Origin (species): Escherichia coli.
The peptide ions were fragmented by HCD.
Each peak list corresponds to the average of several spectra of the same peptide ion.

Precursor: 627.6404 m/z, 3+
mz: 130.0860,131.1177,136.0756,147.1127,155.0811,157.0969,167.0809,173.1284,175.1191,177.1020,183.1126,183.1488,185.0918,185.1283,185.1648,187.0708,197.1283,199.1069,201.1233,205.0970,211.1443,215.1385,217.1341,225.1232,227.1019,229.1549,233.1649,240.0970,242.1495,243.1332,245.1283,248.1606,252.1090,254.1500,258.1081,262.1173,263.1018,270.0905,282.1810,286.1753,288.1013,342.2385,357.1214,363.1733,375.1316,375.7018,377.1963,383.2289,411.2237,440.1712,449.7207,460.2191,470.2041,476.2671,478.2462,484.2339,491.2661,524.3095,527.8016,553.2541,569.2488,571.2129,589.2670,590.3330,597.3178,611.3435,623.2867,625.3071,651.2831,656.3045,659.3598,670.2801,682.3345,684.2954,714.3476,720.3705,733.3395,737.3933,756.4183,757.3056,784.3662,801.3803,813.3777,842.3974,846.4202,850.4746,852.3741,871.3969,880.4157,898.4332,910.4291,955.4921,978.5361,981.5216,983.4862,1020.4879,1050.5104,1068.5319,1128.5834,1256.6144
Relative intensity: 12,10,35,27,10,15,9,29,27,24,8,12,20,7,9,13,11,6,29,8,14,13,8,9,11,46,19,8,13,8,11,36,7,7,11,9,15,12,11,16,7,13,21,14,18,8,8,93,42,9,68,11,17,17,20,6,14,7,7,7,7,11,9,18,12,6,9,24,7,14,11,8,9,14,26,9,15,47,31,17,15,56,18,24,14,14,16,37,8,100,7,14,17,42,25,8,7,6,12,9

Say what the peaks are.
147.1127 y1 +K, 248.1606 y2 +T, 411.2237 y3 +Y, 524.3095 y4 +I, 611.3435 y5 +S, 714.3476 y6 +C, 801.3803 y7 +S, 898.4332 y8 +P, 449.7207 y8++, 1068.5319 y10 +GI, 1256.6144 y12 +GM, 201.1233 b2 +IS, 625.3071 b6, 682.3345 b7 +G, 813.3777 b8 +M, 983.4862 b10 +GI, 130.0860 y1-NH3, 880.4157 y8-H2O, 183.1126 b2-H2O, 282.1810 b3-H2O, 173.1284 a2, 597.3178 a6, 955.4921 a10, 252.1090 internal-GHG, 270.0905 internal-PSC-H2O, 288.1013 internal-PSC, 375.1316 internal-PSCS, 651.2831 internal-PSCSIY, 136.0756 immonium Y

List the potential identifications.
ISVMGHGMGIPSCSIYTK
Probability: 99%

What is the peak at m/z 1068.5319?
m/z 1068.5319 corresponds to y10, i.e. the last 10 residues (GIPSCSIYTK), charge 1+.

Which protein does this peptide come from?
Purine nucleoside phosphorylase DeoD-type (deoD, P0ABP8), residues 58 to 75.

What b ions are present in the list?
b2, b6, b7, b8 and b10.